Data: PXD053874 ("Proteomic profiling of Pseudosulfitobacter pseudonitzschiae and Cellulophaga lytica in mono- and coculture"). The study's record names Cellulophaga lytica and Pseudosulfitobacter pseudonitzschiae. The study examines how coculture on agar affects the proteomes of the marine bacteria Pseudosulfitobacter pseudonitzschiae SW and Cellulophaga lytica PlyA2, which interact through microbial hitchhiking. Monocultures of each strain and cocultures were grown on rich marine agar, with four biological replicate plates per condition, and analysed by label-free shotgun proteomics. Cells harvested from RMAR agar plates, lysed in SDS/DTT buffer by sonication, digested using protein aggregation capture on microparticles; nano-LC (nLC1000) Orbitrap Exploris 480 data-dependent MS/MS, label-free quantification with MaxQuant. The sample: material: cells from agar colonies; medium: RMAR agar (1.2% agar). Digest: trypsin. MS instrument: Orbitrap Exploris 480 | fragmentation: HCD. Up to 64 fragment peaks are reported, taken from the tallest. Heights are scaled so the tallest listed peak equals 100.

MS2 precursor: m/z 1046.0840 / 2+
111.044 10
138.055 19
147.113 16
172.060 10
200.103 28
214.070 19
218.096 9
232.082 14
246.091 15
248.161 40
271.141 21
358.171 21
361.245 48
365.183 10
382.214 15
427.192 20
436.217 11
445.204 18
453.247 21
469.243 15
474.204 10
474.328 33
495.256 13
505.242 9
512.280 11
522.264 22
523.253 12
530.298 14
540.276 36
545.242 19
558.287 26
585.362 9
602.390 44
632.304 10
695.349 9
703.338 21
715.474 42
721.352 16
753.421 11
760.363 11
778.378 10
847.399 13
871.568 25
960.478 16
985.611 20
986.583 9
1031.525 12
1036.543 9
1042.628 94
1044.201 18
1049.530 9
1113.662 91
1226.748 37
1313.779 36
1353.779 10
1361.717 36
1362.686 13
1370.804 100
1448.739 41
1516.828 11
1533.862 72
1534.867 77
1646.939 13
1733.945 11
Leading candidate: GAAASSLYGSLAGNGVIQIITK
P(correct): 99%
PTMs: none
Molecular formula: C92H155N25O30
Monoisotopic mass: 2090.1372 Da
Precursor error: +7.8 ppm
Intensity explained: 71%
Source protein: TonB-dependent receptor plug (Celly_2141, F0REY7)
Measured neutral mass: 2090.153 Da
Residues the ladder does not order: G1-A3, G15-V16
Peak identities:
147.11 → y1
200.10 → b3
248.16 → y2
271.14 → b4
358.17 → b5
361.25 → y3
427.19 → b6-H2O
445.20 → b6
474.33 → y4
540.28 → b7-H2O
558.29 → b7
585.36 → y5-NH3
602.39 → y5
703.34 → b8-H2O
715.47 → y6
721.35 → b8
760.36 → b9-H2O
778.38 → b9
847.40 → b10-H2O
871.57 → y8
960.48 → b11-H2O
985.61 → y9
1031.53 → b12-H2O
1042.63 → y10
1049.53 → b12
1113.66 → y11
1226.75 → y12
1313.78 → y13
1353.78 → y14-NH3
1370.80 → y14
1516.83 → y15-NH3
1533.86 → y15
1534.87 → y15 iso1
1646.94 → y16
Likely also present: NMLDAVSPLDDLLGEHQPK/2 at m/z 1046.53, with b2 246.09, b4 474.20, b5 545.24, y6 695.35, y9 1036.54, y13 1448.74